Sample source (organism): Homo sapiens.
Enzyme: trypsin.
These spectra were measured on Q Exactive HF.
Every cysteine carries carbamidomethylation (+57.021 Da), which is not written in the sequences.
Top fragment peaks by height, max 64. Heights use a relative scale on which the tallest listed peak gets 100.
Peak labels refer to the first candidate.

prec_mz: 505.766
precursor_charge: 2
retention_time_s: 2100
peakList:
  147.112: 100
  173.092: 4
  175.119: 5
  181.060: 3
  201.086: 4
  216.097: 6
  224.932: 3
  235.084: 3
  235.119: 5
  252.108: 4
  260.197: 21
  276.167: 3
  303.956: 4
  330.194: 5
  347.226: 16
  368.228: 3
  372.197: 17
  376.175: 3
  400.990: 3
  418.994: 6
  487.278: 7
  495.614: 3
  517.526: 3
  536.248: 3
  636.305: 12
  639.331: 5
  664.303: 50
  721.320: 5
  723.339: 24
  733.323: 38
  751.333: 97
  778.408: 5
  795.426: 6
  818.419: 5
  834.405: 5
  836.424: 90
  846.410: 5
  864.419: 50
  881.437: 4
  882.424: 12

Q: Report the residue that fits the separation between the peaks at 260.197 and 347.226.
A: The interval measures 87.029 and matches serine (S), residue mass 87.032.

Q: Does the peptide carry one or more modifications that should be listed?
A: Negative.

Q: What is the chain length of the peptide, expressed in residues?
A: Residues: 8.

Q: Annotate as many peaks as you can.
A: 147.112 is y1; 216.097 is b2; 260.197 is y2; 347.226 is y3; 372.197 is b3; 376.175 is b6(2+); 636.305 is a5; 639.331 is y5; 664.303 is b5; 723.339 is a6; 733.323 is b6-H2O; 751.333 is b6; 778.408 is y6-NH3; 795.426 is y6; 836.424 is a7; 846.410 is b7-H2O; 864.419 is b7

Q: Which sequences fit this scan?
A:
- SQRYESLK - confident, 99%

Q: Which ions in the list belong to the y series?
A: y1, y2, y3, y5 and y6.

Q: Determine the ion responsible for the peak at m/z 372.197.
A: Identity of m/z 372.197: b3 - the first 3 residues (SQR), charge 1+.